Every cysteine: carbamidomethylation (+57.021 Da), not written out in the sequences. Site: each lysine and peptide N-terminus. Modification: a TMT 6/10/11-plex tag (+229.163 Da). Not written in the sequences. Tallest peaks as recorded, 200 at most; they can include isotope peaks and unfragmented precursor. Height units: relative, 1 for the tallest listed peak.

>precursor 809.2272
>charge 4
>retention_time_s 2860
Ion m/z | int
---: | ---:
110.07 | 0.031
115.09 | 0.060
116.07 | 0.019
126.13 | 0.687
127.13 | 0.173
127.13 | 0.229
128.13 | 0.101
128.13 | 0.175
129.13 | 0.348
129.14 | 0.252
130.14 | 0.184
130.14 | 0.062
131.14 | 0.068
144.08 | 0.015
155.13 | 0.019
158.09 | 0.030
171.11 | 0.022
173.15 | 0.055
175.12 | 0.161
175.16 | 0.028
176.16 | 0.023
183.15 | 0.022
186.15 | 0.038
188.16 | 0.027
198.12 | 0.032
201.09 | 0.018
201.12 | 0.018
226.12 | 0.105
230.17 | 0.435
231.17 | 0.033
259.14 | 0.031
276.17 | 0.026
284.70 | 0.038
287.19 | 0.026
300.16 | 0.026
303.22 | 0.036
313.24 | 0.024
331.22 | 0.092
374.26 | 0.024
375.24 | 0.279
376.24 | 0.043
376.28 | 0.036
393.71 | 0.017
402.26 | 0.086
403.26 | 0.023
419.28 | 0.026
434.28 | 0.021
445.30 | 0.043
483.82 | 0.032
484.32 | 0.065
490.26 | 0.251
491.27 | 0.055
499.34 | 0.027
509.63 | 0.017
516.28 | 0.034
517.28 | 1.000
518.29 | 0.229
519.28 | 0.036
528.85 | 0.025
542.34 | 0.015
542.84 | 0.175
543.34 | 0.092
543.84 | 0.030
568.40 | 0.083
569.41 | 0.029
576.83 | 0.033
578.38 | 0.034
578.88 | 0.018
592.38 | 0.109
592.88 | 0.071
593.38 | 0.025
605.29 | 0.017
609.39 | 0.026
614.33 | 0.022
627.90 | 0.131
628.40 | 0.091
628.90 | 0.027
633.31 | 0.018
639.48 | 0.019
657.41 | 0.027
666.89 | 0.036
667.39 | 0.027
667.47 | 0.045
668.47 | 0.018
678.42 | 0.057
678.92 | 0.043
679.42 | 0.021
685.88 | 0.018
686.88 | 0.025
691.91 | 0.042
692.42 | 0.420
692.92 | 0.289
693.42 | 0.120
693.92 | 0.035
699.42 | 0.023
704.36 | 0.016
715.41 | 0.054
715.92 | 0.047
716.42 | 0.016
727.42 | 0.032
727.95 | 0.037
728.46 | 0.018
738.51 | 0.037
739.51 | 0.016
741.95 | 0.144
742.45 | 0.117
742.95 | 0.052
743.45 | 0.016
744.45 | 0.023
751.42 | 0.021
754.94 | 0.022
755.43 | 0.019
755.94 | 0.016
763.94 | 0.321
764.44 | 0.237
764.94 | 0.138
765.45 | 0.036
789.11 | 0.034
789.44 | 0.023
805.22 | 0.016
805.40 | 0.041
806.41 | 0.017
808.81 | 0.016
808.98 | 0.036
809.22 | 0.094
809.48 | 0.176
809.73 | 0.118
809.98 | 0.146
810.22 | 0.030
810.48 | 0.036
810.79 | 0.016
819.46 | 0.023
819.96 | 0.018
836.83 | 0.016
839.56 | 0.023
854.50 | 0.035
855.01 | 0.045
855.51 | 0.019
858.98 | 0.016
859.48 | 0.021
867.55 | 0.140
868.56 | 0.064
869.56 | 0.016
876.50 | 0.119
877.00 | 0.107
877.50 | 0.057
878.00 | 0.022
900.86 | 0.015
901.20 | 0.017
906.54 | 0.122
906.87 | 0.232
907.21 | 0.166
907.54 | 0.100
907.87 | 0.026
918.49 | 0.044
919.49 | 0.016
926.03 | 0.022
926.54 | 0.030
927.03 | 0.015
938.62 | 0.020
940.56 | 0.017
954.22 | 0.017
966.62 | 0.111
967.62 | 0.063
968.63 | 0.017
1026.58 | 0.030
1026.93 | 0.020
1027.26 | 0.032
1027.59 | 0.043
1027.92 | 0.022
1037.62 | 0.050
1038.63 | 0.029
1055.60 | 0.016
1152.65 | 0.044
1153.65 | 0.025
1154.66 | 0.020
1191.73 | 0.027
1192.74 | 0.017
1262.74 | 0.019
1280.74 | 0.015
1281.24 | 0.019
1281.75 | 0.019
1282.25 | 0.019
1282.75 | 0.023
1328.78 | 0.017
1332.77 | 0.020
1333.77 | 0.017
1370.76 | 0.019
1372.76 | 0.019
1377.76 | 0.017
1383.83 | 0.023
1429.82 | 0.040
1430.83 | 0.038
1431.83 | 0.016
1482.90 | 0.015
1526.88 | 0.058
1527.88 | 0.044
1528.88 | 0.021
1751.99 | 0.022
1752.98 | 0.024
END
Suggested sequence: TADPIKVAEVPQPPGKITVDDVTR
Posterior probability: 0.99
Modifications: only the fixed ones
Monoisotopic mass: 3232.8640 Da
Bond coverage: 21 of 23
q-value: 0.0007
Residues the ladder does not order: P11-Q12, G15-K16
Labelled peaks: tag reporter = 126.13, tag reporter = 127.13, tag reporter = 127.13, tag reporter = 128.13, tag reporter = 128.13, tag reporter = 129.13, tag reporter = 129.14, tag reporter = 130.14, tag reporter = 130.14, tag reporter = 131.14, y1-NH3 = 158.09, internal-VA = 171.11, y1 = 175.12, internal-PQ-CO = 198.12, internal-AE = 201.09, internal-TV = 201.12, internal-PQ = 226.12, intact tag = 230.17, intact tag M+1 = 231.17, y2-NH3 = 259.14, y2 = 276.17, internal-VAE = 300.16, a1 = 303.22, b1 = 331.22, a2 = 374.26, y3 = 375.24, y3 M+1 = 376.24, b2 = 402.26, b2 M+1 = 403.26, y4 = 490.26, y4 M+1 = 491.27, y12³⁺ = 509.63, b3 = 517.28, b3 M+1 = 518.29, b3 M+2 = 519.28, b6²⁺ = 542.84, b6²⁺ M+1 = 543.34, b6²⁺ M+2 = 543.84, internal-PIK = 568.40, internal-PIK M+1 = 569.41, b7²⁺ = 592.38, b7²⁺ M+1 = 592.88, b7²⁺ M+2 = 593.38, y5 = 605.29, internal-PPGK = 609.39, b4 = 614.33, b8²⁺ = 627.90, b8²⁺ M+1 = 628.40, b8²⁺ M+2 = 628.90, internal-KVAE = 657.41, y10²⁺ = 666.89, y10²⁺ M+1 = 667.39, internal-PIKV = 667.47, internal-PIKV M+1 = 668.47, b9²⁺ = 692.42, b9²⁺ M+1 = 692.92, b9²⁺ M+2 = 693.42, b9²⁺ M+3 = 693.92, a5 = 699.42, y6 = 704.36, y11²⁺ = 715.41, y11²⁺ M+1 = 715.92, y11²⁺ M+2 = 716.42, b5 = 727.42, internal-PIKVA = 738.51, internal-PIKVA M+1 = 739.51, b10²⁺ = 741.95, b10²⁺ M+1 = 742.45, b10²⁺ M+2 = 742.95, b10²⁺ M+3 = 743.45, y12-H2O²⁺ = 754.94, y12-H2O²⁺ M+1 = 755.43, y12-H2O²⁺ M+2 = 755.94, y12²⁺ = 763.94, y12²⁺ M+1 = 764.44, y12²⁺ M+2 = 764.94, y12²⁺ M+3 = 765.45, y7 = 805.40, y7 M+1 = 806.41, p⁴⁺ = 809.22, p⁴⁺ M+1 = 809.48, p⁴⁺ M+2 = 809.73, p⁴⁺ M+3 = 809.98, y13-NH3²⁺ = 819.46, y13-NH3²⁺ M+1 = 819.96, b12²⁺ = 854.50, b12²⁺ M+1 = 855.01, b12²⁺ M+2 = 855.51, internal-PIKVAE = 867.55, internal-PIKVAE M+1 = 868.56, internal-PIKVAE M+2 = 869.56, y14²⁺ = 876.50, y14²⁺ M+1 = 877.00, y14²⁺ M+2 = 877.50, y14²⁺ M+3 = 878.00, y21³⁺ = 906.54, y21³⁺ M+1 = 906.87, y21³⁺ M+2 = 907.21, y21³⁺ M+3 = 907.54, y8 = 918.49, y8 M+1 = 919.49, y15²⁺ = 926.03, y15²⁺ M+1 = 926.54, y15²⁺ M+2 = 927.03, y10 = 1332.77, y10 M+1 = 1333.77, b9 = 1383.83, y11 = 1429.82, y11 M+1 = 1430.83, y11 M+2 = 1431.83, b10 = 1482.90, y12 = 1526.88, y12 M+1 = 1527.88, y12 M+2 = 1528.88, y14 = 1751.99, y14 M+1 = 1752.98

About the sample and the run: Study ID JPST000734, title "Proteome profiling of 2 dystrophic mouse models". The sample was taken from Mus musculus. The protease here was trypsin. Peptides were fragmented with HCD and the spectra were recorded on Q Exactive.